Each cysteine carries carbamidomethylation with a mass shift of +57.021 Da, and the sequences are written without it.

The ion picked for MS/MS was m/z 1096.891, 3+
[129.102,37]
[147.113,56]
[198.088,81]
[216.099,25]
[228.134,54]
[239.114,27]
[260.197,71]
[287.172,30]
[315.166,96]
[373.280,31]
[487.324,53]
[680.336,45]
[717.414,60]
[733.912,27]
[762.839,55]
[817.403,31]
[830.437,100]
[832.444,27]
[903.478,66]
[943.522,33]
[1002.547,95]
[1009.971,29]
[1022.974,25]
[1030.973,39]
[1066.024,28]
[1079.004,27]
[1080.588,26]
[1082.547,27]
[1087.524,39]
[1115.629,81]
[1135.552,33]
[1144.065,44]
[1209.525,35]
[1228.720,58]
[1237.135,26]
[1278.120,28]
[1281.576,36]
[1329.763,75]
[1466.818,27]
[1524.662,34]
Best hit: (+43.01)-TAVIDHHNYDISDLGQHTLIVADTENLLK 99%
Elemental formula: C143H226N40O49
Explained intensity: 82%
Taxon: Homo sapiens
Observed mass: 3287.651 Da
Peak identities: y1+ +K (147.113), y2+ +L (260.197), y3+ +L (373.280), y4+ +N (487.324), y6+ +TE (717.414), y7+ +D (832.444), y8+ +A (903.478), y9+ +V (1002.547), y10+ +I (1115.629), y11+ +L (1228.720), y12+ +T (1329.763), y13+ +H (1466.818), y13++ (733.912), b2+ +(+43.01)-TA (216.099), b3+ +V (315.166), b6+ +IDH (680.336), b7+ +H (817.403), b10+ +NYD (1209.525), b13+ +ISD (1524.662), b13++ (762.839), b18++ (1030.973), b19++ +L (1087.524), b20++ +I (1144.065), y1-H2O+ (129.102), b2-H2O+ (198.088), b19-NH3++ (1079.004), b20-NH3++ (1135.552), b23-NH3++ (1278.120), a3+ (287.172), NL internal (228.134), HT internal (239.114)

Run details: Source organism: Homo sapiens. Conditions of this sample: clinical group: histologically normal; time: adult; material: CD4+ T cells; extract: basic reversed-phase peptide fractionation; method: basic reversed-phase fractionation, LTQ Orbitrap Elite; fraction: 22. Protease for the digest: trypsin. Fragmentation = HCD.